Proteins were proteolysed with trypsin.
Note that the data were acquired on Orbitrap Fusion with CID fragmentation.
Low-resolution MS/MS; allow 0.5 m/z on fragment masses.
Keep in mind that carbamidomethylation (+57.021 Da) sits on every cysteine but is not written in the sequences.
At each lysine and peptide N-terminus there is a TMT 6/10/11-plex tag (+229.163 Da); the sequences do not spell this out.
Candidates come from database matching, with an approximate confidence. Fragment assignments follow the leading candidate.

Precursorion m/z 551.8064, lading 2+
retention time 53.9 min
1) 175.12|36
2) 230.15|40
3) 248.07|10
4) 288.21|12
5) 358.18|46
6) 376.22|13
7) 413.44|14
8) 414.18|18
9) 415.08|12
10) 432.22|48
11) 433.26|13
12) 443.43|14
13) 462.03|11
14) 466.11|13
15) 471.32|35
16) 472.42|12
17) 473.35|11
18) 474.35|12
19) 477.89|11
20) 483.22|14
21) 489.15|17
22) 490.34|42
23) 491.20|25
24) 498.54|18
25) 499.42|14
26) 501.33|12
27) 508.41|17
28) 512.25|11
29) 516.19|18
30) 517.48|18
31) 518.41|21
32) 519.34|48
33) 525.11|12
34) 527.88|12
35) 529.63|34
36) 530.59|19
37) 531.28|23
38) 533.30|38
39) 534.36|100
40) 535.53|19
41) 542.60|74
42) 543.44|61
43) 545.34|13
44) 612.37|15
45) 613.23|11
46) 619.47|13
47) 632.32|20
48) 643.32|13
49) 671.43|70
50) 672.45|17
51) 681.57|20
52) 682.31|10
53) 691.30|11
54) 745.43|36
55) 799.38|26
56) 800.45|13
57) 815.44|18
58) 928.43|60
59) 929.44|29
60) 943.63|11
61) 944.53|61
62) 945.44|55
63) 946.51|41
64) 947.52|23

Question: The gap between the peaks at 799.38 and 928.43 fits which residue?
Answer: Subtraction gives 129.05, which matches the residue mass of glutamate (E) (129.04).

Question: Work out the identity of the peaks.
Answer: [(175.12, "y1"), (432.22, "y3"), (632.32, "y5"), (745.43, "y6"), (358.18, "b1"), (471.32, "b2"), (671.43, "b4"), (799.38, "b5"), (928.43, "b6"), (414.18, "y3-18"), (542.60, "parent-18^2"), (433.26, "y3 isotope"), (472.42, "b2 isotope"), (672.45, "b4 isotope"), (800.45, "b5 isotope"), (929.44, "b6 isotope")]

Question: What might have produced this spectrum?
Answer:
- QLAEQER 98%